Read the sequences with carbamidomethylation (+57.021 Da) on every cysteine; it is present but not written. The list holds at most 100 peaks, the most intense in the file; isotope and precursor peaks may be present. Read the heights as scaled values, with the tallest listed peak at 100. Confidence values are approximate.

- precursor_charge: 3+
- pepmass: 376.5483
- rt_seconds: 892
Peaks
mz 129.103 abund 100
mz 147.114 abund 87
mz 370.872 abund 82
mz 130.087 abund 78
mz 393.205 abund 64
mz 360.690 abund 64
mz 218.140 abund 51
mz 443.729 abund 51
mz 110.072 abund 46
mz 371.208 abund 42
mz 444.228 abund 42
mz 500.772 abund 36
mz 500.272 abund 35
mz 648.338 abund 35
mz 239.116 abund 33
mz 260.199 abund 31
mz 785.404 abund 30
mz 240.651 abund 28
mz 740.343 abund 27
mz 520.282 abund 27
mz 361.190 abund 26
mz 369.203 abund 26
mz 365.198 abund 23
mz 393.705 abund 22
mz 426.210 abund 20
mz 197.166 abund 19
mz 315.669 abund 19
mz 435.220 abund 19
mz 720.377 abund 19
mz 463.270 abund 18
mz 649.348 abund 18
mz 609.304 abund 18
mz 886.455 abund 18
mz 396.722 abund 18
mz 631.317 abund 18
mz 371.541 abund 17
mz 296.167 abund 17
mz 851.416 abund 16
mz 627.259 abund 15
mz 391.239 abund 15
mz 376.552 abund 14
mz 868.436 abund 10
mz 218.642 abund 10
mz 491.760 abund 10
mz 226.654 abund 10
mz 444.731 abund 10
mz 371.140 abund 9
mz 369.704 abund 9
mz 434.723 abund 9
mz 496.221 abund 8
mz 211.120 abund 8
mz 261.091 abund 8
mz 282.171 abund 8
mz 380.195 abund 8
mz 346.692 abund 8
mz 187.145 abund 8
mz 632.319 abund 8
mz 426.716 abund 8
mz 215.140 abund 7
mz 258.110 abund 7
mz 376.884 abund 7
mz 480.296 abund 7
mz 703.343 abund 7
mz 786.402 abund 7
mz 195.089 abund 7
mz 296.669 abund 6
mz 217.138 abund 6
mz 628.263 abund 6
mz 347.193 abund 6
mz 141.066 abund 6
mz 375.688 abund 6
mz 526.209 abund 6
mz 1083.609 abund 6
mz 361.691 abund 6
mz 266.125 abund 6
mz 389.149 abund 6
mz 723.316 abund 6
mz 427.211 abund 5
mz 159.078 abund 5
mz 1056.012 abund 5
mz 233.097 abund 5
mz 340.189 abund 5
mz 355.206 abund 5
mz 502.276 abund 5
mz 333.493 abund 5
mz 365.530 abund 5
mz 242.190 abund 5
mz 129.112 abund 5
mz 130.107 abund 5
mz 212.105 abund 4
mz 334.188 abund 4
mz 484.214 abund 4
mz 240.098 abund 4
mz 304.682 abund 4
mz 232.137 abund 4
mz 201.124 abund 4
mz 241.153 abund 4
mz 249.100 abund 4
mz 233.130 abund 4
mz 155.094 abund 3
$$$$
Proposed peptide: KITHQEMIK (secure, 99%)
Modifications: none
Calculated monoisotopic mass: 1126.6169 Da
Precursor error: +5.5 ppm
Share of listed intensity explained: 78%
Bond coverage: 8 of 8
Taxon: Homo sapiens
Precursor neutral mass: 1126.623 Da
Order taken from the database: none
Annotation:
110.07 → immonium H
129.10 → y1-H2O
130.09 → y1-NH3
130.11 → y1-H2O iso1
147.11 → y1
187.15 → IT-CO internal
211.12 → TH-CO internal
215.14 → IT internal
232.14 → b4-NH3++
233.10 → EM-CO internal
239.12 → TH internal
240.10 → QE-H2O internal
240.65 → b4++
241.15 → b4++ iso1
242.19 → b2
258.11 → QE internal
260.20 → y2
261.09 → EM internal
266.13 → HQ internal
296.17 → b5-NH3++
296.67 → b5-NH3++ iso1
304.68 → b5++
315.67 → y5-H2O++
360.69 → b6-NH3++
361.19 → b6-NH3++ iso1
361.69 → b6-NH3++ iso2
369.20 → b6++
369.70 → b6++ iso1
370.87 → p-NH3+++
371.14 → QEM-H2O internal
371.21 → p-NH3+++ iso1
371.54 → p-NH3+++ iso2
389.15 → QEM internal
391.24 → y3
393.21 → y6++
393.71 → y6++ iso1
426.21 → b7-NH3++
434.72 → b7++
435.22 → y7-NH3++
443.73 → y7++
444.23 → y7++ iso1
444.73 → y7++ iso2
463.27 → b4-NH3
480.30 → b4
491.76 → y8-NH3++
496.22 → THQE internal
500.27 → y8++
500.77 → y8++ iso1
502.28 → y4-H2O
520.28 → y4
526.21 → HQEM internal
631.32 → y5-NH3
632.32 → y5-NH3 iso1
648.34 → y5
720.38 → b6-NH3
785.40 → y6
786.40 → y6 iso1
851.42 → b7-NH3
868.44 → b7
886.46 → y7

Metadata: The analysed material came from Homo sapiens. The fragments were produced by HCD.